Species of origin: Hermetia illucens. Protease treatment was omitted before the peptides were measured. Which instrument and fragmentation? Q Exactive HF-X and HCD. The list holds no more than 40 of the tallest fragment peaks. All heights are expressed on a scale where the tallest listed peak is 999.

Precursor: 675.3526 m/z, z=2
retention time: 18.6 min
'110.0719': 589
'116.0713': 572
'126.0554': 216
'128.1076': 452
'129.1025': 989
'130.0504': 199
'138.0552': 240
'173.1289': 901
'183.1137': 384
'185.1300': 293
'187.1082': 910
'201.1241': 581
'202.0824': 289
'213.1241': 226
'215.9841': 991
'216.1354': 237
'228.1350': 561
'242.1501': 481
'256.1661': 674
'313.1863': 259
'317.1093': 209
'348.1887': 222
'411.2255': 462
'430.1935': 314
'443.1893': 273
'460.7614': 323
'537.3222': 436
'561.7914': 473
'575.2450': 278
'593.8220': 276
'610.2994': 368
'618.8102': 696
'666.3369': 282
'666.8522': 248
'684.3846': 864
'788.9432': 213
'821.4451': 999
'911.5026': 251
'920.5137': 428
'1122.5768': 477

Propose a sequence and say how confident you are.
1. INSDVHFAKRY - near certain, 99%

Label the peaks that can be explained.
110.0719 (immonium H) | 202.0824 (internal NS) | 228.1350 (b2) | 317.1093 (internal NSD) | 411.2255 (y6(2+)) | 430.1935 (b4) | 460.7614 (y7(2+)) | 537.3222 (y4) | 561.7914 (y9(2+)) | 610.2994 (y10-NH3(2+)) | 618.8102 (y10(2+)) | 684.3846 (y5) | 821.4451 (y6) | 920.5137 (y7) | 1122.5768 (y9)

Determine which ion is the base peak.
For m/z 821.4451, the assignment is y6: the last 6 residues (HFAKRY), charge 1+.